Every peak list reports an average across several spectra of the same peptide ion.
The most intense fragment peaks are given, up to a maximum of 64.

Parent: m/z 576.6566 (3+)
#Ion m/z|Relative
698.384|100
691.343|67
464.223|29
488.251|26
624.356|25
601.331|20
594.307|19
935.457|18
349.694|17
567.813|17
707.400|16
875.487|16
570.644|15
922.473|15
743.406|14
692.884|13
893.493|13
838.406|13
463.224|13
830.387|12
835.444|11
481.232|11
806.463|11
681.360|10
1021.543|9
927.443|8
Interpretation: EITHILVSHPINAQR (99%)
Theoretical neutral mass: 1726.9479 Da; Backbone bonds with an ion: 10 of 14
Peaks accounted for:
349.69: y6(2+)
463.22: b4-18
481.23: b4
488.25: y4
567.81: y10(2+)
570.64: prec-18(3+)
594.31: b5
601.33: y5
624.36: y11(2+)
681.36: y6-17
692.88: y12(2+)
698.38: y6
707.40: b6
743.41: y13(2+)
806.46: b7
835.44: y7
875.49: b8-18
893.49: b8
922.47: y8
1021.54: y9

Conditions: The sample originates from Zea mays. For these spectra the fragmentation method was CID.